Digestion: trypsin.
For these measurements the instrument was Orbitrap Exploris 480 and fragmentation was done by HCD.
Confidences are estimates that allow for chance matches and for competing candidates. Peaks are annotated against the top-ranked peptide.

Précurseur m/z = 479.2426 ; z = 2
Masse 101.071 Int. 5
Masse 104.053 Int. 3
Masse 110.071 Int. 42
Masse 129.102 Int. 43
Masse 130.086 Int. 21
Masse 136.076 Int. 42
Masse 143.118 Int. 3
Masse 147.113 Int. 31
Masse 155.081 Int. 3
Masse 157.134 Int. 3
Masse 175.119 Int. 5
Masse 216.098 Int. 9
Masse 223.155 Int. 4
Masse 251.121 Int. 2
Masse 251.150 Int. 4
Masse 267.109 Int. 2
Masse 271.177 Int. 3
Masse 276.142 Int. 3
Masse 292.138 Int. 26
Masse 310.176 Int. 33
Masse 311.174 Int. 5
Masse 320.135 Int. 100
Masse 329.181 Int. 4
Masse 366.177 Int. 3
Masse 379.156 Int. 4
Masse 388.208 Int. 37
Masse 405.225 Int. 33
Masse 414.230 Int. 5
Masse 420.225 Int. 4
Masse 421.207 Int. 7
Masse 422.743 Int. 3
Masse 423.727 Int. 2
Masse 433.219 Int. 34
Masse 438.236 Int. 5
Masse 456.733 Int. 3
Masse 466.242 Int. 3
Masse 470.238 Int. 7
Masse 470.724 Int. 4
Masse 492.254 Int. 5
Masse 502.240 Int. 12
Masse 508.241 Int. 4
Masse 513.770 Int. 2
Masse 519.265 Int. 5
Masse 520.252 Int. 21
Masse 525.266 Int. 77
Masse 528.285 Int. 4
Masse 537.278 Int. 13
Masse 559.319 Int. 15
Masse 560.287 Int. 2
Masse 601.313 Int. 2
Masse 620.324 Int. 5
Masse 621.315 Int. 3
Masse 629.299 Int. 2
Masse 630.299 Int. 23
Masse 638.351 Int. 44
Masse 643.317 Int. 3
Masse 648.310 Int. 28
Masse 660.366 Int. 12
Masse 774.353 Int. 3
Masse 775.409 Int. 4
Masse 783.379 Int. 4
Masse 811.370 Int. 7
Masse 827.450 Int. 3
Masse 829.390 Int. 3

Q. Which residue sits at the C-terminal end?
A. K (lysine).

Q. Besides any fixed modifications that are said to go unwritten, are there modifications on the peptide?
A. Reportable modification: yes; cyclisation to pyroglutamate on the N-terminus.

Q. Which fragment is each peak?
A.
101.071  imm(Q)
110.071  imm(H)
129.102  y1-H2O
130.086  y1-NH3
136.076  imm(Y)
147.113  y1
155.081  a2
216.098  internal-SQ
223.155  internal-HI-CO
251.150  internal-HI
292.138  a3
310.176  y2
311.174  internal-ISQ-H2O
320.135  b3
329.181  internal-ISQ
388.208  y6++
405.225  a4
420.225  y3-H2O
421.207  y3-NH3
423.727  y7++
433.219  b4
438.236  y3
466.242  internal-HISQ
470.238  precursor-H2O++
492.254  a5
502.240  b5-H2O
508.241  y4-NH3
520.252  b5
525.266  y4
630.299  b6-H2O
638.351  y5
648.310  b6
775.409  y6
783.379  a7
811.370  b7

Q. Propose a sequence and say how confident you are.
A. (-17.03)-QAHISQYK
ID confidence: almost certain, 99%